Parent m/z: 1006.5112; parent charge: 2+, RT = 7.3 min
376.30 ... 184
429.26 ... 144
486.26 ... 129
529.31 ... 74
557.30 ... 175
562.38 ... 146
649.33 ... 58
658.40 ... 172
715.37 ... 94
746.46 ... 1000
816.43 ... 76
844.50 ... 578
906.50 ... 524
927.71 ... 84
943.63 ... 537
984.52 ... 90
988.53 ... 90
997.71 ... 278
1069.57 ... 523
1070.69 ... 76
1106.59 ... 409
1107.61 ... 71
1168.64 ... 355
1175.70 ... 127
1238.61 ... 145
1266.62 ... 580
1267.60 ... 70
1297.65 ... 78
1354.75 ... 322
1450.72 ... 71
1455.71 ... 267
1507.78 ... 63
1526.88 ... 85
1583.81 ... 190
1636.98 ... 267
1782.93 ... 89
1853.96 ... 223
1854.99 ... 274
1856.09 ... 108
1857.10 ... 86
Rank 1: (tmt)-AQGATGEVYC(cam)PSGEK(tmt) [confident]
Molecular formula: C80[13C]8H140N20[15N]2O29S
Precursor mass error: -0.4 ppm
Bonds covered: 12 of 14
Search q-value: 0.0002
Taxon: Homo sapiens
Neutral mass: 2011.008 Da
Annotation:
376.30 ... 184 y1
429.26 ... 144 b2
486.26 ... 129 b3
529.31 ... 74 a4
557.30 ... 175 b4
562.38 ... 146 y3
649.33 ... 58 ?
658.40 ... 172 b5
715.37 ... 94 b6
746.46 ... 1000 y5
816.43 ... 76 a7
844.50 ... 578 b7
906.50 ... 524 y6
927.71 ... 84 ?
943.63 ... 537 b8
984.52 ... 90 ?
988.53 ... 90 ?
997.71 ... 278 prec-18^2
1069.57 ... 523 y7
1070.69 ... 76 y7+i
1106.59 ... 409 b9
1107.61 ... 71 b9+i
1168.64 ... 355 y8
1175.70 ... 127 ?
1238.61 ... 145 a10
1266.62 ... 580 b10
1267.60 ... 70 b10+i
1297.65 ... 78 y9
1354.75 ... 322 y10
1450.72 ... 71 b12
1455.71 ... 267 y11
1507.78 ... 63 b13
1526.88 ... 85 y12
1583.81 ... 190 y13
1636.98 ... 267 b14
1782.93 ... 89 ?
1853.96 ... 223 ?
1854.99 ... 274 ?
1856.09 ... 108 ?
1857.10 ... 86 ?

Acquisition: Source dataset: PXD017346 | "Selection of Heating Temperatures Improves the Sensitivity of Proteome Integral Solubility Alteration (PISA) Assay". The sample under study is from Homo sapiens. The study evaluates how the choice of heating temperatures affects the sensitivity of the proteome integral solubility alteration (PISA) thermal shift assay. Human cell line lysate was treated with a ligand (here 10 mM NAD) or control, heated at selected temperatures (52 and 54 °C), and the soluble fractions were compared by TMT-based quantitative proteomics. Recorded for this sample: material: cell line lysate. The proteins were cleaved with trypsin. Precursors were fragmented using CID; instrument: Orbitrap Fusion. Fragment masses are of low resolution, good to about 0.5 m/z.